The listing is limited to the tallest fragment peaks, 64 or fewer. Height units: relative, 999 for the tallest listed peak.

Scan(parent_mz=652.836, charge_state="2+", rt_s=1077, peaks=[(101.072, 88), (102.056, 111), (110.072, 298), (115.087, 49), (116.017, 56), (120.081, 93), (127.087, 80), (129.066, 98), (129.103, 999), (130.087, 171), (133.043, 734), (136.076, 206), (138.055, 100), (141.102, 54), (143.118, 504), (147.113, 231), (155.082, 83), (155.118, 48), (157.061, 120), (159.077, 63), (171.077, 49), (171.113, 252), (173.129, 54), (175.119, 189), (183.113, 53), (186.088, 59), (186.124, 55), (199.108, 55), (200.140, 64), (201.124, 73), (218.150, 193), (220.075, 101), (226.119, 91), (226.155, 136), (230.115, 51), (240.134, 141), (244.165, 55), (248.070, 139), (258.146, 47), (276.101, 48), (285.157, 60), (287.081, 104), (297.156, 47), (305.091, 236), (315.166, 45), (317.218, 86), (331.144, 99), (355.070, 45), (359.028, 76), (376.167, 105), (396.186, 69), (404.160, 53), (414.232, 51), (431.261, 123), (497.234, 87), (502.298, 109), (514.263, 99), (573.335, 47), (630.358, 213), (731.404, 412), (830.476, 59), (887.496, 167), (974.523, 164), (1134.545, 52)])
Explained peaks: y1 +K at 147.113, y2 +A at 218.150, y3 +V at 317.218, y4 +N at 431.261, y5 +A at 502.298, y6 +A at 573.335, y7 +G at 630.358, y8 +T at 731.404, y9 +V at 830.476, y10 +G at 887.496, y11 +S at 974.523, b2 +AV at 171.113, b3 +C[+57.0215] at 331.144, y1-H2O at 129.103, y1-NH3 at 130.087, y2-H2O at 200.140, y2-NH3 at 201.124, y4-NH3 at 414.232, a2 at 143.118, int(TGA) at 230.115, int(GVT-H2O) at 240.134, int(GVT) at 258.146, int(ANV) at 285.157, int(C[+57.0215]SG-H2O) at 287.081, int(C[+57.0215]SG) at 305.091, int(GVTG) at 315.166, int(VC[+57.0215]SG) at 404.160, immonium C(cam) at 133.043
Peptide: AVC[+57.0215]SGVTGAANVAK (confidence 99%)
Modifications: carbamidomethylation on C3
Chemical formula: C53H93N17O19S
Calculated monoisotopic mass: 1303.6554 Da
Bond coverage: 12 of 13
Protein match: Perilipin-4 (PLIN4, Q96Q06)
Species: Homo sapiens
Neutral mass: 1303.657 Da

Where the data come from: The sample was prepared from Homo sapiens. Tissue sections from breast adenocarcinoma biopsies were processed to a cytoplasmic protein fraction, digested with trypsin and analysed by label-free LC-MS/MS on a Q Exactive. Sample conditions: material: breast tissue section, tumor-distant; clinical group: breast adenocarcinoma; method: label-free LC-MS/MS, Q Exactive. Fragmented using HCD.